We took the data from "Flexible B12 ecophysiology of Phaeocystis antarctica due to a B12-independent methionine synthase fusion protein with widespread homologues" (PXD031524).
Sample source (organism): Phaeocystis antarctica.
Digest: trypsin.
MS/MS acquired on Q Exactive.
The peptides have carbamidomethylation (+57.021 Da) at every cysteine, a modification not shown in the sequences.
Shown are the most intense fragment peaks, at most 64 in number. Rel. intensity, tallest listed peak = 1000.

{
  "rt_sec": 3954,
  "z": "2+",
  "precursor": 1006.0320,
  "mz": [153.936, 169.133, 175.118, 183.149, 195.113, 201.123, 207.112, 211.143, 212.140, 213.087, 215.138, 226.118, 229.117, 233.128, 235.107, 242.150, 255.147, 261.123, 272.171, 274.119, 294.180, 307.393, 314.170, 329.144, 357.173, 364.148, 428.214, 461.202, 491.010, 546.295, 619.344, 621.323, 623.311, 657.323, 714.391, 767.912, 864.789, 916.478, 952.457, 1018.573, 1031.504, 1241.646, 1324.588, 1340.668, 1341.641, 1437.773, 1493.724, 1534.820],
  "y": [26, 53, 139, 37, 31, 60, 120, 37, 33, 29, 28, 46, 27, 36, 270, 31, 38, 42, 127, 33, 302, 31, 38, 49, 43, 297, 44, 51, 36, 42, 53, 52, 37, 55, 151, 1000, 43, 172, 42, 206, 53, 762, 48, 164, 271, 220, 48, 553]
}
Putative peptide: YAELPPVPIDTTPQATAAR
Reliability: very high
Runners-up: nothing close
Elemental formula: C90H143N23O29
Precursor mass error: +3.6 ppm
Bonds covered: 9 of 18
Protein: Uncharacterized protein (PANT1444_LOCUS461, A0A7S0DVM9)
Position in protein: 127-145
Organism: Phaeocystis antarctica
Residues the ladder does not order: Y1-A2, P6-V7, P8-I9, P13-A18
Ion assignments:
y1 175.118
int LP-CO 183.149
int PP 195.113
int ID-CO 201.123
a2 207.112
int LP 211.143
int PQ 226.118
int ID 229.117
b2 235.107
int PPV 294.180
int AEL 314.170
b3 364.148
int TTPQ 428.214
int PPVPID 619.344
y12^2+ 621.323
y7 714.391
y15^2+ 767.912
y9 916.478
y10 1031.504
y12 1241.646
y14 1437.773
y15 1534.820